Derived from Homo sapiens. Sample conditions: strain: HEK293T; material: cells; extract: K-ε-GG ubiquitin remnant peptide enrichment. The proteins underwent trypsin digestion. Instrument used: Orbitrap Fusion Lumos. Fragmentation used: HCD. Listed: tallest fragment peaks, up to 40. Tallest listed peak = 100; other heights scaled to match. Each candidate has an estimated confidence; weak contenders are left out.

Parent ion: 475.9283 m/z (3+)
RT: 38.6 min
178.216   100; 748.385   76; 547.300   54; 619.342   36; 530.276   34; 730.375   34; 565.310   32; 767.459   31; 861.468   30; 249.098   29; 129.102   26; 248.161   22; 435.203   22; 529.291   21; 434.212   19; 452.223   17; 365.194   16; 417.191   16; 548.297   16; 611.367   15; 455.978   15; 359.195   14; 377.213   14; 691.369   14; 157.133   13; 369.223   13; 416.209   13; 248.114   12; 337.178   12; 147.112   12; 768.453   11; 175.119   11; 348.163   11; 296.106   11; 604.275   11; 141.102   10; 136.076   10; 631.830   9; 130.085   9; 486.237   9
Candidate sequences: {"QHVSIIEK(+114.04)ETK": "99%"}
Modified residues: a diglycine remnant of ubiquitin on K8; Theoretical neutral mass: 1424.7623 Da; Mass error: +0.5 ppm; Matched intensity: 52%; Cleavages seen: 7 of 10; Organism: Homo sapiens
Peak assignments:
178.216   100 <?>; 748.385   76 <y5>; 547.300   54 <b5-H2O>; 619.342   36 <y4>; 530.276   34 <?>; 730.375   34 <y5-H2O>; 565.310   32 <b5>; 767.459   31 <?>; 861.468   30 <y6>; 249.098   29 <b2-NH3>; 129.102   26 <y1-H2O>; 248.161   22 <y2>; 435.203   22 <b4-NH3>; 529.291   21 <?>; 434.212   19 <b4-H2O>; 452.223   17 <b4>; 365.194   16 <b3>; 417.191   16 <?>; 548.297   16 <?>; 611.367   15 <?>; 455.978   15 <?>; 359.195   14 <y3-H2O>; 377.213   14 <?>; 691.369   14 <?>; 157.133   13 <?>; 369.223   13 <?>; 416.209   13 <?>; 248.114   12 <b2-H2O>; 337.178   12 <?>; 147.112   12 <y1>; 768.453   11 <?>; 175.119   11 <?>; 348.163   11 <?>; 296.106   11 <?>; 604.275   11 <?>; 141.102   10 <?>; 136.076   10 <?>; 631.830   9 <?>; 130.085   9 <y1-NH3>; 486.237   9 <?>